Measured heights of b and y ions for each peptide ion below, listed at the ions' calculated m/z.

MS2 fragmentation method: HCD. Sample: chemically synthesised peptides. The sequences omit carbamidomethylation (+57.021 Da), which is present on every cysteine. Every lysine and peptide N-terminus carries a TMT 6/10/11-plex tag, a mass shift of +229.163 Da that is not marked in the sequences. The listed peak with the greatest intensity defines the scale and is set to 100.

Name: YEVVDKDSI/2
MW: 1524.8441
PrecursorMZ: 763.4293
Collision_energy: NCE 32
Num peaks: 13
393.234 17 b1
522.276 26 b2
596.853 11 b6++
621.345 16 b3
654.366 100 b7++
691.419 39 y4
697.882 17 b8++
720.413 12 b4
806.446 13 y5
835.440 36 b5
905.514 13 y6
1004.583 11 y7
1133.625 10 y8

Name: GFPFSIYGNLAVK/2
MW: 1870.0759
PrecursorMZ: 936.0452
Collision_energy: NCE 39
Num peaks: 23
287.192 66 b1
376.276 77 y1
434.260 100 b2
475.344 40 y2
531.313 8 b3
546.381 40 y3
659.465 17 y4
678.381 23 b4
765.413 43 b5
773.508 10 y5
830.530 31 y6
878.497 28 b6
993.593 33 y7
1041.561 12 b7
1098.582 6 b8
1106.677 7 y8
1193.709 12 y9
1212.625 19 b9
1325.709 11 b10
1340.778 2 y10
1396.746 11 b11
1437.830 17 y11
1495.815 4 b12

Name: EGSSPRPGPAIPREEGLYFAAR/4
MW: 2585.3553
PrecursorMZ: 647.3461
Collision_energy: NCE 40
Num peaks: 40
175.119 94 y1
246.156 6 y2
317.193 12 y3
359.213 15 b1
416.234 7 b2
422.230 31 b6++
464.262 19 y4
499.267 14 b8++
503.266 23 b3
511.290 9 b13+++
530.619 2 y14+++
554.304 7 b14+++
583.312 50 b10++
590.298 49 b4
597.318 12 b15+++
606.312 5 y10++
616.325 10 b16+++
627.325 27 y5
639.854 43 b11++
654.020 14 b17+++
654.838 20 y11++
666.362 5 y18+++
687.351 4 b5
688.380 7 b12++
708.374 28 b18+++
711.380 7 y12++
724.383 4 y20+++
740.409 11 y6
743.391 21 y21+++
746.899 11 y13++
757.397 17 b19+++
781.076 13 b20+++
795.425 34 y14++
797.430 39 y7
823.936 37 y15++
843.452 4 b6
872.462 100 y16++
926.473 18 y8
1055.516 22 y9
1135.592 12 b19++

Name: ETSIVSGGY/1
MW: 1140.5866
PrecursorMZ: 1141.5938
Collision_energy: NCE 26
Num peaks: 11
359.213 15 b1
383.156 1 y4
460.260 13 b2
482.225 2 y5
547.292 32 b3
660.377 81 b4
759.445 100 b5
783.388 1 y8
846.477 40 b6
903.498 18 b7
960.520 20 b8

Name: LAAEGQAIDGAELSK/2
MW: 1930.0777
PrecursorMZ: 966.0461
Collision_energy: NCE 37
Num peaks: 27
343.254 100 b1
376.276 55 y1
414.291 93 b2
463.308 59 y2
485.328 56 b3
576.392 36 y3
614.371 48 b4
671.393 19 b5
705.434 16 y4
776.472 6 y5
799.451 37 b6
833.493 55 y6
870.488 29 b7
948.520 22 y7
983.572 11 b8
1061.604 10 y8
1098.599 22 b9
1132.641 9 y9
1155.621 5 b10
1226.658 5 b11
1260.700 2 y10
1317.721 9 y11
1355.700 7 b12
1446.764 4 y12
1468.785 2 b13
1517.801 4 y13
1588.838 4 y14